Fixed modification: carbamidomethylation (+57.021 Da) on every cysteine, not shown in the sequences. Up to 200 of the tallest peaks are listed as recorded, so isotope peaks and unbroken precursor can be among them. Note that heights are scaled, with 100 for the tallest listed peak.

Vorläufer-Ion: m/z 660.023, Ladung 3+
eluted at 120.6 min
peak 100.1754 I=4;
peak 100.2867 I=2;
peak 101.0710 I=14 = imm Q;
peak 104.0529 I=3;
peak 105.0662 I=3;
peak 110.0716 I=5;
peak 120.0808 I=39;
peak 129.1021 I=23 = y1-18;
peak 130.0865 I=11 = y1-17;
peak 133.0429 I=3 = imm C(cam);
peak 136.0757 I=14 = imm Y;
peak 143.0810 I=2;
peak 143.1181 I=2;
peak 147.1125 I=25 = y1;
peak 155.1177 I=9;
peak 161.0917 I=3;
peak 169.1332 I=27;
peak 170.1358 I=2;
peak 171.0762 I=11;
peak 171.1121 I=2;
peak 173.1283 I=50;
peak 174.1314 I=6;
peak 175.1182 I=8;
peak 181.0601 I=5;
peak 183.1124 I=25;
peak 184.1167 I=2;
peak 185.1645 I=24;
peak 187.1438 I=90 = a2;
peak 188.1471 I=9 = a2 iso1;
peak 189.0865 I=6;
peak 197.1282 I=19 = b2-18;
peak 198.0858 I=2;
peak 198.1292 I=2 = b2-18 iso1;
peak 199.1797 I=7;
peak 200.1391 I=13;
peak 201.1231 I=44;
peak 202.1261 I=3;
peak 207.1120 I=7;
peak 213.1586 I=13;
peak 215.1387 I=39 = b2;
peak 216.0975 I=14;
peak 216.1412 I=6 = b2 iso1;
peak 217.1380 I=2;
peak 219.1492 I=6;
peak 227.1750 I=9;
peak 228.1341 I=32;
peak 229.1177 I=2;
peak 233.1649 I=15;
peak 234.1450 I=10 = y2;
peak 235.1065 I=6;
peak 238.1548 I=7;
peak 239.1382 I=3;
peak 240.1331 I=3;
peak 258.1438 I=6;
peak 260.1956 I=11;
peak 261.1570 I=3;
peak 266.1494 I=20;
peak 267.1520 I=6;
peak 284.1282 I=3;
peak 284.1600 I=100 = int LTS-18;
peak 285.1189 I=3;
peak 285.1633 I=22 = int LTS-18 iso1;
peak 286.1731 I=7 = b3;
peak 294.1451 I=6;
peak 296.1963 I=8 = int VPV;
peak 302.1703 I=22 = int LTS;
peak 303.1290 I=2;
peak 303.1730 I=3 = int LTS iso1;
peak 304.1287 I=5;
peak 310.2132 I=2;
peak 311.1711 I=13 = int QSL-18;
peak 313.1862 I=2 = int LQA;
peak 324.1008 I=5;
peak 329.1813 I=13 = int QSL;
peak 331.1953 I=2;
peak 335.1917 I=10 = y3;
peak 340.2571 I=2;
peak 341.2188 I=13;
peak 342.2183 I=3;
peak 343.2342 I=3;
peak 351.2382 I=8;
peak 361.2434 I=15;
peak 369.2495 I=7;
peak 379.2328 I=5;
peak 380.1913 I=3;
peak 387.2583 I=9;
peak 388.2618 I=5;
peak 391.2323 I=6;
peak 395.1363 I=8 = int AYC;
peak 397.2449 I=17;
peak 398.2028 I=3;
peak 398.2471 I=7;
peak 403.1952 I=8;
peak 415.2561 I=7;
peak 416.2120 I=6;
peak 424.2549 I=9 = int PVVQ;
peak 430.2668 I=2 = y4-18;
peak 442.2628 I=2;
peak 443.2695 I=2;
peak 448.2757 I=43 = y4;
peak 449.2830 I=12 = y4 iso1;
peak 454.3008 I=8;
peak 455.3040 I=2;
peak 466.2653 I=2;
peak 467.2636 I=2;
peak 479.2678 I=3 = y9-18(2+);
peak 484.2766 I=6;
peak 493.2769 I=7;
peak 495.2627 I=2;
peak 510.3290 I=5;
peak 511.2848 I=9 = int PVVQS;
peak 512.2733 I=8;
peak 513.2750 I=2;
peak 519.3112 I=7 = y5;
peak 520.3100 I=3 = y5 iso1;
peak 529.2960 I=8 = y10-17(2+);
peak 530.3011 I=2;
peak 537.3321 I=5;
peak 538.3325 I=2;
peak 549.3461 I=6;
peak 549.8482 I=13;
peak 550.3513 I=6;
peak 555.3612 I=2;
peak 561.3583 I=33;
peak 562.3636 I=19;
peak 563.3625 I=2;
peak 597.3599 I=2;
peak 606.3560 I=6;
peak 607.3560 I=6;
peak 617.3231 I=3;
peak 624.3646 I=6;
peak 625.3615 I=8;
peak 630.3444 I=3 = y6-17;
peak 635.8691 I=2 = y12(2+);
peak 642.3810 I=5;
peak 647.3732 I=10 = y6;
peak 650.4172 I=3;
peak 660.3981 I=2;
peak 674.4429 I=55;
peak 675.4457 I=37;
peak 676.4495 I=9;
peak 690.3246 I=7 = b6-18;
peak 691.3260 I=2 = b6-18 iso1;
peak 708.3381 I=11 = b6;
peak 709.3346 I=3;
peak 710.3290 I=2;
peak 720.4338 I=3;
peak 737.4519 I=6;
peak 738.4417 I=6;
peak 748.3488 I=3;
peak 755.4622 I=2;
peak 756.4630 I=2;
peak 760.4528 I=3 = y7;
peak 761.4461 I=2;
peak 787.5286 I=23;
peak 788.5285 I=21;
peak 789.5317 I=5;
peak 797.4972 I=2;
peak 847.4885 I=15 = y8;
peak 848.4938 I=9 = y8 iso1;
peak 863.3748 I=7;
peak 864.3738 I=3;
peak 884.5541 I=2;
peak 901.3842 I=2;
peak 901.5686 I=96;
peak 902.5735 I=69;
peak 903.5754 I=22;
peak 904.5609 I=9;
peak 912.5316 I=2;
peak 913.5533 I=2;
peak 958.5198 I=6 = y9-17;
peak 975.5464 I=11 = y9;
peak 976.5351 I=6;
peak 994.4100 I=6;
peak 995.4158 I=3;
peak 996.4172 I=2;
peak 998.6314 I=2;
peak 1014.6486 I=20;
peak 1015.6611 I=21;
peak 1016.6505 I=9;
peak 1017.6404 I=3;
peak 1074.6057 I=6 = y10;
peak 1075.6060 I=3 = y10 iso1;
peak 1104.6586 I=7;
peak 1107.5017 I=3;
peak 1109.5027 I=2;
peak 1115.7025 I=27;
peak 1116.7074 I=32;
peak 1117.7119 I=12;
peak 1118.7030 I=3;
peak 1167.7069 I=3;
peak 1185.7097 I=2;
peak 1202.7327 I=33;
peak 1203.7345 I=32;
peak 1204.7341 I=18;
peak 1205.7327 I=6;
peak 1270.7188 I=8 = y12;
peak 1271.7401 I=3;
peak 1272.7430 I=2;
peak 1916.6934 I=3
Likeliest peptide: TLAYCVPVVQSLQALTSK 0.99
Formula: C88H148N22O27S
Monoisotopic mass: 1977.0605 Da
Bond coverage: 13 of 17
Protein: ATP-dependent DNA helicase DDX31 (Ddx31, Q6NZQ2)
Location: 155-172
Taxon: Mus musculus
Observed mass: 1977.047 Da

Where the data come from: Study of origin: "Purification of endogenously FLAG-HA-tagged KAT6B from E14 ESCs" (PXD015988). Species: Mus musculus. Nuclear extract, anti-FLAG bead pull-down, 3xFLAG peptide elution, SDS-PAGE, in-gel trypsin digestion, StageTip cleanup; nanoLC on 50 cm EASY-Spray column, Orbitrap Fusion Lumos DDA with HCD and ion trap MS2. The sample: strain: E14 embryonic stem cells; material: nuclear extract; genotype: endogenous N-terminal FLAG-HA-tagged Kat6b; treatment: FLAG affinity purification, bait KAT6B; extract: anti-FLAG pull-down eluate, in-gel trypsin digest. The enzyme used for digestion was trypsin. Fragmentation was carried out by HCD, with Orbitrap Fusion Lumos as the instrument.